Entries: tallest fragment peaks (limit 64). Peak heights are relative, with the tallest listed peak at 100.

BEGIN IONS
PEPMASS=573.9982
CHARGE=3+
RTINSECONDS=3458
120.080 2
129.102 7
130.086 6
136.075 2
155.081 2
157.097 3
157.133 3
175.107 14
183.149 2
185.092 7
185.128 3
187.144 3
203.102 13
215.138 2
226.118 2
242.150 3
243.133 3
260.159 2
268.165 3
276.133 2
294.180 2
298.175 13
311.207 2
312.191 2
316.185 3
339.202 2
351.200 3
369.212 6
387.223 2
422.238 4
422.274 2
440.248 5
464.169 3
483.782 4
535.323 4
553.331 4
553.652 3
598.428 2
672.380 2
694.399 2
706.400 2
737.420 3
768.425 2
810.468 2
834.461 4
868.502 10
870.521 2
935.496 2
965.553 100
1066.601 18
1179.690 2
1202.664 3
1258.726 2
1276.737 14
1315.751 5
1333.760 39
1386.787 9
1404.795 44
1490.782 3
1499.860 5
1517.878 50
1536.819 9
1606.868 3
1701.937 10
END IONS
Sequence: TTLAGPLTPPVKHFQL
Probability correct: 98%
Modifications: none
Formula: C81H130N20O21
Monoisotopic mass: 1718.9719 Da
Explained intensity: 81%
Bond coverage: 10 of 15
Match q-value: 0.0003
Source protein: Negative elongation factor complex member A (NELFA, A0AAA9T7L4)
Protein positions: 202-217
Precursor neutral mass: 1718.973 Da
Peak annotations:
120.080: immonium F
155.081: int. GP
157.133: int. LA-28
175.107: a2
185.092: b2-18
185.128: int. LA
187.144: int. TL-28
203.102: b2
215.138: int. TL
226.118: int. AGP
242.150: y2-18
243.133: y2-17
260.159: y2
268.165: int. GPL
276.133: int. FQ
294.180: int. PPV
298.175: b3-18
312.191: int. PLT
316.185: b3
339.202: int. LAGP
369.212: b4-18
387.223: b4
422.274: int. PPVK
672.380: y5
706.400: int. PPVKHF
737.420: b8-18
868.502: y7
965.553: y8
1066.601: y9
1179.690: y10
1258.726: y11-18
1276.737: y11
1315.751: y12-18
1333.760: y12
1386.787: y13-18
1404.795: y13
1499.860: y14-18
1517.878: y14

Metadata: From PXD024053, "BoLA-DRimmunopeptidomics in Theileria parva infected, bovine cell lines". Organism(s): Bos taurus. Protease digestion: not performed.